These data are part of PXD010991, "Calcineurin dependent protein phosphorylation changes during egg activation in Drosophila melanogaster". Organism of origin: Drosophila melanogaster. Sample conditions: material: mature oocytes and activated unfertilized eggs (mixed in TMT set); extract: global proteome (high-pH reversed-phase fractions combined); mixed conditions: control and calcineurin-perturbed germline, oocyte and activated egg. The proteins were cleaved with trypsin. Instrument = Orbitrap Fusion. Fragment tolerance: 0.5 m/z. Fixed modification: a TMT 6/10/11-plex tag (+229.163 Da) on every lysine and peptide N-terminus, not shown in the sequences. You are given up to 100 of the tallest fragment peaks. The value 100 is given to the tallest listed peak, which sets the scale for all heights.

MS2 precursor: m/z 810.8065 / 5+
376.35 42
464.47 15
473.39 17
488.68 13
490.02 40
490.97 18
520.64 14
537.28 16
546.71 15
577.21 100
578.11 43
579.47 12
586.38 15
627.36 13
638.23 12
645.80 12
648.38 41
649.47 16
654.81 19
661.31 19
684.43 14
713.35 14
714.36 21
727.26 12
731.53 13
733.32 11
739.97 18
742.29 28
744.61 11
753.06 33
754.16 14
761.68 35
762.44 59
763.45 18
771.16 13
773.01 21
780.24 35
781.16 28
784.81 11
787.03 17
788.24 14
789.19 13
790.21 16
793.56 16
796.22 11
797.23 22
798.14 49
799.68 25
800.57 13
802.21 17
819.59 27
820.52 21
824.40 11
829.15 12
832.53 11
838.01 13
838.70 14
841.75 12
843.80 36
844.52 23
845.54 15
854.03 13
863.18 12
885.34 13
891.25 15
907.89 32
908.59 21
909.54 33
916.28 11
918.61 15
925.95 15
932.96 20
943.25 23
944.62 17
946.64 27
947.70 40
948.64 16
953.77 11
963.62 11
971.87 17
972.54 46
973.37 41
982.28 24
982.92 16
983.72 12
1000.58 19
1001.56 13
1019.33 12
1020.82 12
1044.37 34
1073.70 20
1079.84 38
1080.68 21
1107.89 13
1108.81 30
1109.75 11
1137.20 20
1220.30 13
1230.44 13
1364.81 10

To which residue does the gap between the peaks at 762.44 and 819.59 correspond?
They sit 57.15 apart, and that matches glycine (G) (residue mass 57.02).

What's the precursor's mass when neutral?
A neutral mass of 4048.996 Da follows from (m/z − 1.00728) × 5.

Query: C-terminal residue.
Lysine, written K.

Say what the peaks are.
{"376.35": "y1 +K", "490.02": "y2 +N", "577.21": "y3 +S", "648.38": "y4 +A", "762.44": "y5 +N", "819.59": "y6 +G", "963.62": "y8 +GS", "918.61": "y19 2+", "586.38": "b4", "714.36": "b5 +Q", "780.24": "b10 2+", "907.89": "b12 2+ +QQ", "1000.58": "b14 2+ +QG", "1044.37": "b15 2+ +S", "1079.84": "b16 2+ +A", "490.97": "y2 isotope", "578.11": "y3 isotope", "649.47": "y4 isotope", "763.45": "y5 isotope"}

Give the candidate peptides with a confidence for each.
LAGDQTEEQKQQQGSAGGNAAGSAAEGSGSGNASNK
Estimated confidence: 0.99

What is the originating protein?
Coatomer subunit beta (betaCOP, P45437), residues 492 to 527.

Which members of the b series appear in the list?
b4, b5, b10, b12, b14, b15 and b16.

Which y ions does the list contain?
y1, y2, y3, y4, y5, y6, y8 and y19.

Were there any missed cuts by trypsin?
1 altogether: after K10.